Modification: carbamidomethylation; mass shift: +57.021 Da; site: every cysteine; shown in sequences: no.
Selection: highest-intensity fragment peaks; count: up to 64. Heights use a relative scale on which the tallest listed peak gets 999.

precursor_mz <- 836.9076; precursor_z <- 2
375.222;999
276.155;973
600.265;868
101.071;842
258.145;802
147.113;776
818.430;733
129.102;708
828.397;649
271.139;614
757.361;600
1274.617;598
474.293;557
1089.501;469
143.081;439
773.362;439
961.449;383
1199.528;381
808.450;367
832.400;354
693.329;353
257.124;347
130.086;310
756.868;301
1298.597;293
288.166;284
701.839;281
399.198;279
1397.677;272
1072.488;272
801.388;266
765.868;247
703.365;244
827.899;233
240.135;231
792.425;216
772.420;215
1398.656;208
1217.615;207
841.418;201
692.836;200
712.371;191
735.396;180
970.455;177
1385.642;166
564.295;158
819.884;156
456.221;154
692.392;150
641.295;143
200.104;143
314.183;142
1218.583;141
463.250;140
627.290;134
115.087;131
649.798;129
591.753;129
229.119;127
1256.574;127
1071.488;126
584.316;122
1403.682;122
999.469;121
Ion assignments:
* 101.071 = Imm-Q
* 115.087 = a2
* 129.102 = y1-H2O
* 130.086 = y1-NH3
* 143.081 = b2
* 147.113 = y1
* 200.104 = int. AQ
* 229.119 = int. VE
* 257.124 = int. QQ
* 258.145 = y2-H2O
* 271.139 = b3
* 276.155 = y2
* 314.183 = int. QGK
* 375.222 = y3
* 399.198 = b4
* 456.221 = b5
* 474.293 = y4
* 584.316 = b6
* 591.753 = b11-NH3 2+
* 600.265 = b11 2+
* 641.295 = b12-NH3 2+
* 649.798 = b12 2+
* 692.836 = y12-H2O 2+
* 693.329 = y12-NH3 2+
* 701.839 = y12 2+
* 703.365 = y6
* 712.371 = b7
* 756.868 = y13-H2O 2+
* 757.361 = y13-NH3 2+
* 765.868 = y13 2+
* 801.388 = y14 2+
* 827.899 = precursor-H2O 2+
* 828.397 = precursor-NH3 2+
* 832.400 = y7
* 841.418 = b8
* 961.449 = y8
* 970.455 = b9
* 1071.488 = y9-H2O
* 1072.488 = y9-NH3
* 1089.501 = y9
* 1199.528 = b11
* 1217.615 = y10
* 1274.617 = y11
* 1298.597 = b12
* 1385.642 = y12-NH3
* 1397.677 = b13
Best match: AAQQGKQEENDVVEK
Posterior probability: 99%
Formula: C68H113N21O28 | Intensity explained: 81% | Protein: Sorting nexin-8 (SNX8, Q9Y5X2) | Position in protein: 302-316 | Observed mass: 1671.801 Da | Order taken from the database: N10-D11

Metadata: Material from Homo sapiens was analysed. Sample details: material: cell line; strain: TYKNUCP. Peptides were generated by digestion with trypsin. Ion dissociation was performed by HCD.